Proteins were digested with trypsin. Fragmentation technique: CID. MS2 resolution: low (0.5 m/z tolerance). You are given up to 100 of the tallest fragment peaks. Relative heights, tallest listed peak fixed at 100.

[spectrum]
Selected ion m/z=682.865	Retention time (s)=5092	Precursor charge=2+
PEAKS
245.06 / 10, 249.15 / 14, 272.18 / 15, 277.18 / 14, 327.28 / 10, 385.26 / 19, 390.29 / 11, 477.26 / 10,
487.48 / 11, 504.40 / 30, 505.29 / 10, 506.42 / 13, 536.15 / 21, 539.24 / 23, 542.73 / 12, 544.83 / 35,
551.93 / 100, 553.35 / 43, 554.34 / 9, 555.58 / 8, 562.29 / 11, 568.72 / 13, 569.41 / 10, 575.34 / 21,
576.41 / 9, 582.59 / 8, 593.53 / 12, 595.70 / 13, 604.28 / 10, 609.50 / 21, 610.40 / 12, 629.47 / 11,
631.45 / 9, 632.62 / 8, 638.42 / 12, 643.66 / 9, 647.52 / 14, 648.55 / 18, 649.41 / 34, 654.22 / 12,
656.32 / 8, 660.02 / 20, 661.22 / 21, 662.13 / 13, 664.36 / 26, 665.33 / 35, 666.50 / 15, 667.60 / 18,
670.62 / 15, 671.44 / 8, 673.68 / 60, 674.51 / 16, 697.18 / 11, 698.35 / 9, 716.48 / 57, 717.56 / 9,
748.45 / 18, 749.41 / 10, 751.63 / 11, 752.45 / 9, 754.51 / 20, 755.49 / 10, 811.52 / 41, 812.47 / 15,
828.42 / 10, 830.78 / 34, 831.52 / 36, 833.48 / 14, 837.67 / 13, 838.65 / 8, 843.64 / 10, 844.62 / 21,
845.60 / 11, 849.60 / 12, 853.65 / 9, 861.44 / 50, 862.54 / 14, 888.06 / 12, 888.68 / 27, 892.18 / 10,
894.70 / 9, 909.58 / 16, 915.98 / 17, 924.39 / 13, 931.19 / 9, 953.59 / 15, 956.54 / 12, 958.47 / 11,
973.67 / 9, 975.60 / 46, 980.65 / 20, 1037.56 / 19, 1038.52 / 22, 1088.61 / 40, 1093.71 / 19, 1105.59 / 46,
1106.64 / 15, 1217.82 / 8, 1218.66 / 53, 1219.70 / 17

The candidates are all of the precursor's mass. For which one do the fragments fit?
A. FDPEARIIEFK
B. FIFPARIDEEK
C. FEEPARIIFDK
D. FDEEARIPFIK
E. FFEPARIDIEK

FDEEARIPFIK, option D.

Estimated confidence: near certain
Assignments:
- y9++, 551.93
- parent-H2O++, 673.68
- b10, 1218.66
- b7, 861.44
- b9, 1105.59
- b9++, 553.35
- y4, 504.40
- y10++, 609.50
- y7, 844.62
- b6, 748.45
- b10 isotope, 1219.70
- b9 isotope, 1106.64
- b7 isotope, 862.54
- y7 isotope, 845.60
- y3-NH3, 390.29
- b8, 958.47
- y4 isotope, 505.29
- b2-H2O, 245.06
- b6 isotope, 749.41
- y8, 973.67
- y10, 1217.82